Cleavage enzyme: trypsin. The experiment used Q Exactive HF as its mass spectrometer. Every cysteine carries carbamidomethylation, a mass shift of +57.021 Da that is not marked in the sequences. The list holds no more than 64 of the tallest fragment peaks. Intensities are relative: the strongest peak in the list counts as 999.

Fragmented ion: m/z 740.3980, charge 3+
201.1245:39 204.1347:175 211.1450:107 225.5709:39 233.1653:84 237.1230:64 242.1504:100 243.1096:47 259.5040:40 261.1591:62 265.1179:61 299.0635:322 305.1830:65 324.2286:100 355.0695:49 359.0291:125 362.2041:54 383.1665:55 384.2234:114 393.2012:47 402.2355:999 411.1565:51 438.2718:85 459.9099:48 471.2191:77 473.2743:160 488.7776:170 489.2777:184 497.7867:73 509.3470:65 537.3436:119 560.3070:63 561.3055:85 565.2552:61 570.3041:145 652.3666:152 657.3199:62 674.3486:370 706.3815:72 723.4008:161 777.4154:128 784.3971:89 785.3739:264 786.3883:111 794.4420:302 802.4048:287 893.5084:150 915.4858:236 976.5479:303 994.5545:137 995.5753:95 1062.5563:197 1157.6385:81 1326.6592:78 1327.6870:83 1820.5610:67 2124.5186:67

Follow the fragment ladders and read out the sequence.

Precursor m/z 740.3980 at 3+ works out to 2218.172 Da neutral mass.

y ladder as read from the C-terminus, with water plus a proton (19.018) as the base:
y2 204.1347: +185.1169 = maybe G + K; order not shown
y3 305.1830: +101.0483 = T
y4 402.2355: +97.0525 = P
y5 473.2743: +71.0388 = A
y6 560.3070: +87.0327 = S
y7 674.3486: +114.0416 = N
y8 802.4048: +128.0562 = Q
y9 915.4858: +113.0810 = L/I
y10 1062.5563: +147.0705 = F
y12 1326.6592: +264.1029 = maybe T + Y; order not shown
From the last y ion up to MH+: 892.52 = a gap that this step does not resolve

We read the b series from the N-terminus, starting from a proton (1.007):
b2 211.1450: +210.1377 = maybe L/I + P; order not shown
b3 324.2286: +113.0836 = L/I
b4 438.2718: +114.0432 = N
b5 537.3436: +99.0718 = V
b6 652.3666: +115.0230 = D
b7 723.4008: +71.0342 = A
b8 794.4420: +71.0412 = A
b9 893.5084: +99.0664 = V
b10 994.5545: +101.0461 = T

From b 994.5545, y 1062.5563 and the neutral mass: 163.08 = Y

Reading, N- to C-terminus: (210.1377 Da)LNVDAAVTYFLQNSAPT(185.1169 Da) (unresolved stretches are given as masses). L is written for L/I.

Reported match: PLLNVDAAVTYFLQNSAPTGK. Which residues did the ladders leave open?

210.1377 Da is PL, whose residues add up to 210.137.
185.1169 Da is GK, whose residues add up to 185.116.
Calculated mass 2218.163 Da; observed 2218.172 Da.

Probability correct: 99%
Fragment annotation: [(204.1347, "y2"), (305.1830, "y3"), (402.2355, "y4"), (473.2743, "y5"), (560.3070, "y6"), (674.3486, "y7"), (802.4048, "y8"), (915.4858, "y9"), (1062.5563, "y10"), (1326.6592, "y12"), (784.3971, "y15(2+)"), (211.1450, "b2"), (324.2286, "b3"), (438.2718, "b4"), (537.3436, "b5"), (652.3666, "b6"), (723.4008, "b7"), (794.4420, "b8"), (893.5084, "b9"), (994.5545, "b10"), (1157.6385, "b11"), (384.2234, "y4-18"), (657.3199, "y7-17"), (785.3739, "y8-17"), (706.3815, "b7-17"), (777.4154, "b8-17"), (976.5479, "b10-18"), (509.3470, "a5"), (201.1245, "int. VT"), (233.1653, "int. FL-28"), (237.1230, "int. TY-28"), (242.1504, "int. LQ"), (243.1096, "int. QN"), (261.1591, "int. FL"), (265.1179, "int. TY")]